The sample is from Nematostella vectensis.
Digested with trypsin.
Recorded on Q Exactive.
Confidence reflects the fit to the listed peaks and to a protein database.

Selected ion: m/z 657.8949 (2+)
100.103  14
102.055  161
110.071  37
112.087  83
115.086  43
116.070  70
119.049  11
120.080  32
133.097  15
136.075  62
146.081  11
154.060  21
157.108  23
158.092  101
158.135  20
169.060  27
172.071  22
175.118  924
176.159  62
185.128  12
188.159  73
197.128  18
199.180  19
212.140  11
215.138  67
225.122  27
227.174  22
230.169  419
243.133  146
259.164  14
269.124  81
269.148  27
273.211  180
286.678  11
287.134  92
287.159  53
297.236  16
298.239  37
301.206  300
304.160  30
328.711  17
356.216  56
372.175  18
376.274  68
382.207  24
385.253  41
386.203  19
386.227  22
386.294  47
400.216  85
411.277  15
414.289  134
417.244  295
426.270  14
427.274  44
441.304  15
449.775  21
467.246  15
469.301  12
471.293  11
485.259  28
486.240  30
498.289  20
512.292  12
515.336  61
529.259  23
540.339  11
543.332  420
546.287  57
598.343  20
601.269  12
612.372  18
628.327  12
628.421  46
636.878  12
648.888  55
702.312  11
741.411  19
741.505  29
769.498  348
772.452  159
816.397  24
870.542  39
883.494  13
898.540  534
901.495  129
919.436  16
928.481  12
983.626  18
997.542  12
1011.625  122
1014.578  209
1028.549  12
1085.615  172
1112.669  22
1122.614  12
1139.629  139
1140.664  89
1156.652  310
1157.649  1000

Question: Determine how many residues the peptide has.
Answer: Residue count: 9.

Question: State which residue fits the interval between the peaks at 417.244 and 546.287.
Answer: The gap comes to 129.043. The residue that fits is glutamate (E), residue mass 129.043.

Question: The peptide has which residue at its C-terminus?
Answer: R (arginine).

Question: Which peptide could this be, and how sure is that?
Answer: [TMT6plex]-ALELIELER (99%)

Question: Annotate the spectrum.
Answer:
mz,ion
102.055,Imm-E
112.087,Imm-R-NH3
157.108,y1-H2O+
158.092,y1-NH3+
175.118,y1+
199.180,internal LI-CO
215.138,internal LE-CO
225.122,internal LE-H2O
227.174,internal LI
230.169,tag ion
243.133,internal LE
273.211,a1+
287.134,y2-NH3+
301.206,b1+
304.160,y2+
356.216,internal LEL
372.175,internal ELE
386.294,a2+
400.216,y3-NH3+
414.289,b2+
417.244,y3+
469.301,internal LELI
485.259,internal ELIE
515.336,a3+
529.259,y4-NH3+
543.332,b3+
546.287,y4+
648.888,precursor-H2O++
741.505,a5+
769.498,b5+
772.452,y6+
870.542,a6+
898.540,b6+
901.495,y7+
983.626,a7+
1011.625,b7+
1014.578,y8+
1112.669,a8+
1140.664,b8+

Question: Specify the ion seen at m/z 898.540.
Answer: For m/z 898.540, the assignment is b6+: the first 6 residues (ALELIE), charge 1+.

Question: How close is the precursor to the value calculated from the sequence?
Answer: The calculated m/z equals 657.8952; accordingly, the error equals -0.4 ppm.